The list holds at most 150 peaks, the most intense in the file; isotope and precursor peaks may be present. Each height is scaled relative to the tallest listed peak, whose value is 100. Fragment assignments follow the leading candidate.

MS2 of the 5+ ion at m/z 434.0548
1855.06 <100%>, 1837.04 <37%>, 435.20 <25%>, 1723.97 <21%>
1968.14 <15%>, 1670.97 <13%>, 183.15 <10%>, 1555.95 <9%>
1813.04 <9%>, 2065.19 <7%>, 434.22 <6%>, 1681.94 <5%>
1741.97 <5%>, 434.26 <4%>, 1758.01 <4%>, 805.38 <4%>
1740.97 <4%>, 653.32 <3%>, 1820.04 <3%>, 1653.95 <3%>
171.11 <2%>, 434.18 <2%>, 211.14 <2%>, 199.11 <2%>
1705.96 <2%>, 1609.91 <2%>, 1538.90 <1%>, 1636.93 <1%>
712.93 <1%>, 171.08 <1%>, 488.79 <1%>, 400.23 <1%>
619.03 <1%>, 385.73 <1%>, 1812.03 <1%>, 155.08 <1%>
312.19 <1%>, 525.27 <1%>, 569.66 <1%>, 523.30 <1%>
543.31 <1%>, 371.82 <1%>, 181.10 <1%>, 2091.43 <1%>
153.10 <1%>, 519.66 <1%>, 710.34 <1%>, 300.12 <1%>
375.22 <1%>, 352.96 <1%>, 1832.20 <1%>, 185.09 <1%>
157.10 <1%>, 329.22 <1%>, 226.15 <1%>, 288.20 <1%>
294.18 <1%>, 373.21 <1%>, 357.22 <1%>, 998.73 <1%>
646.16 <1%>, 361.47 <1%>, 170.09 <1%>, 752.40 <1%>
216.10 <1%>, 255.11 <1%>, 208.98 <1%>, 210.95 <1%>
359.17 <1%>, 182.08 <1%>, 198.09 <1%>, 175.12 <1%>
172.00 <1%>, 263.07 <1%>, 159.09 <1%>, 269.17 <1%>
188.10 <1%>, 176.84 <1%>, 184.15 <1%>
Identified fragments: y16 = 1855.06, y16-H2O = 1837.04, y17 = 1968.14, y14 = 1670.97, int PI-CO = 183.15, y13 = 1555.95, y18 = 2065.19, y15-NH3 isotope = 1741.97, y15 = 1758.01, y15-NH3 = 1740.97, y14-NH3 = 1653.95, a2 = 171.11, int PI = 211.14, b2 = 199.11, y16 3+ = 619.03, b3 = 312.19, y16 5+ = 371.82, b2-H2O = 181.10, int PSD = 300.12, int PS = 185.09, int PS-CO = 157.10, y5 2+ = 329.22, y2 = 288.20, b3-H2O = 294.18, int PI-CO isotope = 184.15
Putative peptide: TPIPSDSTRRKGGRRGRRL
Probability: 90%
Mods: none | Calculated mass: 2165.2366 Da | Mass error: +0.5 ppm | Matched intensity: 68% | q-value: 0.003 | Measured neutral mass: 2165.238 Da | Order taken from the database: S7-R14, R15-R17, R18-L19

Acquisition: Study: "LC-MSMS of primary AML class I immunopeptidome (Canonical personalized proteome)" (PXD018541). Species sampled: Homo sapiens. Sample details: material: leukemic blasts; clinical group: acute myeloid leukemia; extract: MHC class I peptides. There was no protease digestion in this experiment. MS/MS acquired on Q Exactive HF.